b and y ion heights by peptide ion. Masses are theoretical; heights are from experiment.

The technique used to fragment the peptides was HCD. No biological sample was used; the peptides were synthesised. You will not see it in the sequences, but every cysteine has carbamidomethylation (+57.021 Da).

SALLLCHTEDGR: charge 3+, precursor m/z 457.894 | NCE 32
m/z=159.076, I=59 (b2)
m/z=175.119, I=5 (y1)
m/z=232.140, I=94 (y2)
m/z=272.160, I=33 (b3)
m/z=347.167, I=15 (y3)
m/z=357.662, I=56 (y6^2)
m/z=385.245, I=4 (b4)
m/z=437.677, I=94 (y7^2)
m/z=476.210, I=19 (y4)
m/z=494.219, I=100 (y8^2)
m/z=550.761, I=91 (y9^2)
m/z=577.258, I=72 (y5)
m/z=607.303, I=47 (y10^2)
m/z=642.822, I=6 (y11^2)
m/z=714.317, I=82 (y6)
m/z=874.347, I=65 (y7)
m/z=987.431, I=29 (y8)
m/z=1100.515, I=3 (y9)

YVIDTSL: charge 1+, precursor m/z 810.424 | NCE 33
m/z=132.102, I=2 (y1)
m/z=219.134, I=22 (y2)
m/z=263.139, I=100 (b2)
m/z=320.182, I=10 (y3)
m/z=376.223, I=8 (b3)
m/z=435.209, I=5 (y4)
m/z=491.250, I=15 (b4)
m/z=592.298, I=6 (b5)

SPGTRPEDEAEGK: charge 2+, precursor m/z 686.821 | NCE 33
m/z=147.113, I=38 (y1)
m/z=204.134, I=100 (y2)
m/z=333.177, I=27 (y3)
m/z=404.214, I=20 (y4)
m/z=499.262, I=23 (b5)
m/z=533.257, I=21 (y5)
m/z=643.305, I=18 (y12^2)
m/z=840.385, I=42 (b8)
m/z=874.379, I=16 (y8)
m/z=969.427, I=16 (b9)
m/z=1040.464, I=24 (b10)
m/z=1169.507, I=87 (b11)
m/z=1226.528, I=35 (b12)

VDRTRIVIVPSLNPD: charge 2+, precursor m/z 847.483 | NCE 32
m/z=134.045, I=2 (y1)
m/z=231.098, I=78 (y2)
m/z=345.140, I=13 (y3)
m/z=371.204, I=4 (b3)
m/z=477.298, I=6 (b8^2)
m/z=526.832, I=14 (b9^2)
m/z=575.359, I=5 (b10^2)
m/z=618.875, I=16 (b11^2)
m/z=642.309, I=21 (y6)
m/z=675.417, I=20 (b12^2)
m/z=732.438, I=100 (b13^2)
m/z=740.436, I=51 (y13^2)
m/z=780.965, I=13 (b14^2)
m/z=953.589, I=4 (b8)
m/z=1052.657, I=15 (b9)
m/z=1323.763, I=4 (y12)
m/z=1349.826, I=4 (b12)
m/z=1463.869, I=8 (b13)

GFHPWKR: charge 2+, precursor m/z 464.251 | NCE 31
m/z=175.119, I=12 (y1)
m/z=293.677, I=7 (y4^2)
m/z=303.214, I=2 (y2)
m/z=342.156, I=23 (b3)
m/z=362.206, I=24 (y5^2)
m/z=489.293, I=4 (y3)
m/z=586.346, I=100 (y4)
m/z=723.405, I=7 (y5)

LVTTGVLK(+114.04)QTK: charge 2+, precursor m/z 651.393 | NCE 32
m/z=147.113, I=7 (y1)
m/z=213.160, I=46 (b2)
m/z=248.160, I=5 (y2)
m/z=314.207, I=10 (b3)
m/z=366.224, I=1 (y5^2)
m/z=376.219, I=12 (y3)
m/z=415.758, I=2 (y6^2)
m/z=444.269, I=6 (y7^2)
m/z=472.277, I=7 (b5)
m/z=494.793, I=10 (y8^2)
m/z=527.816, I=1 (b9^2)
m/z=545.317, I=11 (y9^2)
m/z=571.345, I=2 (b6)
m/z=594.851, I=1 (y10^2)
m/z=618.357, I=36 (y4)
m/z=731.441, I=52 (y5)
m/z=830.509, I=18 (y6)
m/z=887.531, I=77 (y7)
m/z=988.579, I=47 (y8)
m/z=1089.626, I=100 (y9)
m/z=1188.695, I=4 (y10)

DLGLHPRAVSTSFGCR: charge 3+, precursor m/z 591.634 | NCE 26
m/z=229.118, I=11 (b2)
m/z=286.140, I=20 (b3)
m/z=392.171, I=4 (y3)
m/z=399.224, I=2 (b4)
m/z=430.741, I=2 (b8^2)
m/z=480.275, I=9 (b9^2)
m/z=523.791, I=2 (b10^2)
m/z=536.283, I=15 (b5)
m/z=539.240, I=6 (y4)
m/z=574.315, I=2 (b11^2)
m/z=617.831, I=2 (b12^2)
m/z=619.309, I=80 (y11^2)
m/z=626.271, I=7 (y5)
m/z=687.838, I=71 (y12^2)
m/z=727.319, I=5 (y6)
m/z=744.380, I=10 (y13^2)
m/z=772.891, I=100 (y14^2)
m/z=814.351, I=9 (y7)
m/z=1046.574, I=1 (b10)

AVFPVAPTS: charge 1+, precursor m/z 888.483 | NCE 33
m/z=171.113, I=20 (b2)
m/z=207.098, I=7 (y2)
m/z=304.150, I=100 (y3)
m/z=318.181, I=19 (b3)
m/z=375.187, I=44 (y4)
m/z=415.234, I=51 (b4)
m/z=514.302, I=15 (b5)
m/z=571.309, I=40 (y6)
m/z=585.340, I=17 (b6)
m/z=718.377, I=13 (y7)

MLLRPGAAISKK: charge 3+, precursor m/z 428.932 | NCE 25
m/z=147.113, I=3 (y1)
m/z=245.132, I=9 (b2)
m/z=362.240, I=2 (y3)
m/z=464.290, I=5 (y9^2)
m/z=475.324, I=2 (y4)
m/z=520.832, I=100 (y10^2)
m/z=577.374, I=70 (y11^2)
m/z=771.472, I=2 (y8)
m/z=810.465, I=1 (b8)

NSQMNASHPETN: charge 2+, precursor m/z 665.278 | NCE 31
m/z=133.061, I=26 (y1)
m/z=202.082, I=51 (b2)
m/z=234.108, I=22 (y2)
m/z=330.141, I=83 (b3)
m/z=460.204, I=79 (y4)
m/z=461.181, I=18 (b4)
m/z=597.263, I=29 (y5)
m/z=684.295, I=39 (y6)
m/z=755.332, I=34 (y7)
m/z=869.375, I=100 (y8)
m/z=1000.415, I=92 (y9)
m/z=1128.474, I=29 (y10)